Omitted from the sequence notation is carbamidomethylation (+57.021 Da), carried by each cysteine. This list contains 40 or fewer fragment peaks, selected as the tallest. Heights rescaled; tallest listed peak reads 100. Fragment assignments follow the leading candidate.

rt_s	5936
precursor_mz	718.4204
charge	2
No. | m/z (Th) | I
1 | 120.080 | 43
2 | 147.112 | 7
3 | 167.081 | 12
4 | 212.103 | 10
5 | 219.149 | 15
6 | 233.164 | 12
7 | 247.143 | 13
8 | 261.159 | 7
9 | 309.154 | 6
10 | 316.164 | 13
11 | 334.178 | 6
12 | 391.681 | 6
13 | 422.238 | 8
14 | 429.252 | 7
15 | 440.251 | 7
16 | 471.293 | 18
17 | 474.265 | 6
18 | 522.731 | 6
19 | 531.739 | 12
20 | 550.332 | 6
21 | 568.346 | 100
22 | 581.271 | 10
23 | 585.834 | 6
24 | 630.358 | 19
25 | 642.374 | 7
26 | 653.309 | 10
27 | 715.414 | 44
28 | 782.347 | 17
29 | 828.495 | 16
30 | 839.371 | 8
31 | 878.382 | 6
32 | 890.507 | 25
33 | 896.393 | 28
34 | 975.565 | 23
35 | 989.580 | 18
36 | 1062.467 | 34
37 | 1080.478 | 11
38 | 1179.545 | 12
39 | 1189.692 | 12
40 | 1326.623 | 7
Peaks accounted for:
147.112,y1
474.265,y5
630.358,y7
890.507,y9
989.580,y10
1189.692,y12
247.143,b2
334.178,b3
316.164,b3-H2O
429.252,b4-H2O
219.149,a2
120.080,immonium F
Peptide candidates:
1) VFSIVFLGVNGVGK (99%)
Modifications: none
Chemical formula: C69H110N16O17
Monoisotopic mass: 1434.8235 Da
Mass error: +1.9 ppm
Protein match: Signal recognition particle receptor alpha subunit (TGME49_280610, A0A125YKT3)
Location: 347-360
Neutral mass: 1434.826 Da
Stretches of unproven order: V1-F2, F6-L7, G8-V9, N10-G13

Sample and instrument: The sample analysed here came from Toxoplasma gondii ME49. The study asks how formin 1 (FRM1) in Toxoplasma gondii is positioned at the parasite apex and regulated during the switch from intracellular replication to motility. Proteins bound to beads, likely co-purifying with FRM1, were identified by mass spectrometry; this revealed a complex with a protein methyltransferase. Sample details: strain: ME49; extract: in-gel tryptic digest. The proteins underwent trypsin digestion. The measurements were made on Orbitrap Eclipse.